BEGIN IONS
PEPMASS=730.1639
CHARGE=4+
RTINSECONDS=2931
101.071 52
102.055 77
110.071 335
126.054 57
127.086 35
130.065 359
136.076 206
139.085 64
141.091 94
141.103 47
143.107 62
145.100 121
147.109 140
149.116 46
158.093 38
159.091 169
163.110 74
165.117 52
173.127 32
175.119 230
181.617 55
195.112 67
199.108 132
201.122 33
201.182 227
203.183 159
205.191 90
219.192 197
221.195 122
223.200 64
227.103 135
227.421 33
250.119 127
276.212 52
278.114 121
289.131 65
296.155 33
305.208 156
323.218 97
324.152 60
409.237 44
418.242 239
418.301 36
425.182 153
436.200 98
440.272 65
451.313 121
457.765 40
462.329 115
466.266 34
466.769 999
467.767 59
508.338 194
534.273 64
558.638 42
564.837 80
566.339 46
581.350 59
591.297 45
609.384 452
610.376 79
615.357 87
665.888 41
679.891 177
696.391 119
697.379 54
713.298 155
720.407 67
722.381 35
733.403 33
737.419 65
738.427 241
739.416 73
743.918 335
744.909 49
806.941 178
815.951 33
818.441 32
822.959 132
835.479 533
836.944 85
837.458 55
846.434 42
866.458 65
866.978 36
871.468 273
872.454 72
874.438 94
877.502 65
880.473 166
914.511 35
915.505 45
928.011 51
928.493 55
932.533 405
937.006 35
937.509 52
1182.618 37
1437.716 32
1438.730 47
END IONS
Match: no peptide assigned

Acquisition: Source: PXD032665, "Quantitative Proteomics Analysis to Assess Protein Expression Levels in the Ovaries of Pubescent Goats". The sample is from Capra hircus. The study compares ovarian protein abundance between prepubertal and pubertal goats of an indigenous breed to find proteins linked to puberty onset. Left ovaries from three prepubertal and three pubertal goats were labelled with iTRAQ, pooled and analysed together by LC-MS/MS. Experimental condition: strain: Anhui white goat; material: ovary; itraq mix: prepubertal and pubertal ovaries. The protein sample was treated with trypsin for digestion. Source instrument: Q Exactive HF.